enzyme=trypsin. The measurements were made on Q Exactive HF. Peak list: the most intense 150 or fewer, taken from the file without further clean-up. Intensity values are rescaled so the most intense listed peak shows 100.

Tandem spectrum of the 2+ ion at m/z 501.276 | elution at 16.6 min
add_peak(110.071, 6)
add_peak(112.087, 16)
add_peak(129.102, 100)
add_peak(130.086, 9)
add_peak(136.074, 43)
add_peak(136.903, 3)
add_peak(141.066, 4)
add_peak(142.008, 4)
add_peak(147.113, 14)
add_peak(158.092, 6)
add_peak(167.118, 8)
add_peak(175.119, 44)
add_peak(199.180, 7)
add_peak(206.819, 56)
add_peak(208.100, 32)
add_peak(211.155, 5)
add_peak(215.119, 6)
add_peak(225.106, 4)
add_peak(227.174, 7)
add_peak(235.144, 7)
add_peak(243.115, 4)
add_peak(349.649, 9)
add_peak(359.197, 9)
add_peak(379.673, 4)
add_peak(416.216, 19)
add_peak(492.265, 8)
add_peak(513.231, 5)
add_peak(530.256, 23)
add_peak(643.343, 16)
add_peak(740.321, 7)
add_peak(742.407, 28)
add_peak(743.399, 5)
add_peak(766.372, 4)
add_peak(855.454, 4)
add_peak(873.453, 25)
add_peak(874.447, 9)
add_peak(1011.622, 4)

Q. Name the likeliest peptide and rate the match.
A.
* KMVLNGPDK (prob. 99%)

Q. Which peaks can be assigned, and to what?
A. y1-H2O at 129.102; y1-NH3 at 130.086; y1 at 147.113; b2-NH3 at 243.115; y3 at 359.197; y4 at 416.216; precursor-H2O++ at 492.265; y5-NH3 at 513.231; y5 at 530.256; y6 at 643.343; y7 at 742.407; b8 at 855.454; y8 at 873.453

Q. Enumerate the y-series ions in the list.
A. y1, y3, y4, y5, y6, y7 and y8.

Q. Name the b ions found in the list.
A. b8.